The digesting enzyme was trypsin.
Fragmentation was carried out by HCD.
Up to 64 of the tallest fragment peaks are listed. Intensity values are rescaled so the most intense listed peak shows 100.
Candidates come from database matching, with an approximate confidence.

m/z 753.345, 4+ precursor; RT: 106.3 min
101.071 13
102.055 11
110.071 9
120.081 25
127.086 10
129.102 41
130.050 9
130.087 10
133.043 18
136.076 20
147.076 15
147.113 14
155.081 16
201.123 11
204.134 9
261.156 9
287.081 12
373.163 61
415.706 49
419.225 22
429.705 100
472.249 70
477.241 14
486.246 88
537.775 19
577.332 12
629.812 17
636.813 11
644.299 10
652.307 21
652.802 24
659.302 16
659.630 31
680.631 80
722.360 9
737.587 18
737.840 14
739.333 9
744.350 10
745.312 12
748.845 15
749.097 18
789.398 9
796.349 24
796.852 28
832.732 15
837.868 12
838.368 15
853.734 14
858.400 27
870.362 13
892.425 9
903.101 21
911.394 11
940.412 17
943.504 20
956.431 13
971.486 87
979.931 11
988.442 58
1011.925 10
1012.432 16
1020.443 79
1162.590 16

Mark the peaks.
147.113  y1+
204.134  y2+
261.156  y3+
419.225  y5+
537.775  y10++
652.307  y13++
796.349  y15++
1020.443  y19++
680.631  y19+++
853.734  y23+++
745.312  b6+
373.163  b6++
858.400  b7+
429.705  b7++
971.486  b8+
486.246  b8++
636.813  b11++
911.394  b16++
129.102  y1-H2O+
130.087  y1-NH3+
988.442  y19-CH4SO++
1011.925  y19-NH3++
287.081  b3-H2O+
477.241  b8-H2O++
748.845  precursor-H2O++++
749.097  precursor-NH3++++
127.086  internal PG-CO
155.081  internal PG
101.071  imm Q
110.071  imm H
120.081  imm F
133.043  imm C(cam)
796.852  y15++ iso1
1012.432  y19-NH3++ iso1

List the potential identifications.
* GSC[+57.0215]FHRIIPGFM[+15.9949]C[+57.0215]QGGDFTRHNGTGGK, high, 98%

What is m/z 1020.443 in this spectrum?
For m/z 1020.443, the assignment is y19++: the last 19 residues (PGFMCQGGDFTRHNGTGGK), charge 2+.

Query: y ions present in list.
y1, y2, y3, y5, y10, y13, y15, y19 and y23.

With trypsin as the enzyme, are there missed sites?
Yes, 2; the enzyme did not cut after R6 and R20.

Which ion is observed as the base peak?
The peak at m/z 429.705 is the ion b7++, which here means the first 7 residues (GSCFHRI), charge 2+.